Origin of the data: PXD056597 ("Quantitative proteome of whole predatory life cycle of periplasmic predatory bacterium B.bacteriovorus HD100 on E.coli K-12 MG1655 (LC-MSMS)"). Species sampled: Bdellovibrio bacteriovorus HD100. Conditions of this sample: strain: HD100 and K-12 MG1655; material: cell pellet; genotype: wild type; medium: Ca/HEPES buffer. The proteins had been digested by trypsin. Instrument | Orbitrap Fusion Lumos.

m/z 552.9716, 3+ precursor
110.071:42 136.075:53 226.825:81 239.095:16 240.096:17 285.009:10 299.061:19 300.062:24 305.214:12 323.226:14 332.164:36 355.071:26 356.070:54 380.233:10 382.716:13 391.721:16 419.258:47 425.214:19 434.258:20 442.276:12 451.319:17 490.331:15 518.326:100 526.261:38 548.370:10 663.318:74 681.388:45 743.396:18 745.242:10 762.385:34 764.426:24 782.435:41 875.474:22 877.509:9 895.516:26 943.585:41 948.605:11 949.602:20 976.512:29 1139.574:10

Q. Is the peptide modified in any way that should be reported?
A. Reportable modification: yes; a TMTpro tag on the N-terminus.

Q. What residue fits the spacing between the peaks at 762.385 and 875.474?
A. Measured gap 113.089 versus residue mass 113.084: a match to leucine or isoleucine (L/I).

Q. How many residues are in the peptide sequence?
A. Peptide length = 11 residues.

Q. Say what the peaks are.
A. 110.07: imm. H, 136.08: imm. Y, 305.21: cleaved tag, 332.16: y5(2+), 419.26: b1, 425.21: y3, 490.33: a2, 518.33: b2, 526.26: y4, 663.32: y5, 681.39: b3, 762.39: y6, 764.43: b4-H2O, 782.44: b4, 875.47: y7, 877.51: b5-H2O, 895.52: b5, 976.51: y8, 1139.57: y9

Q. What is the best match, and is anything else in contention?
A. (+304.21)-NVYTLVHTSYR
ID confidence: very high
Other possibilities: -

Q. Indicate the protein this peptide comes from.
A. Thiosulfate sulfurtransferase (sseA, Q6MKQ0), residues 130 to 140.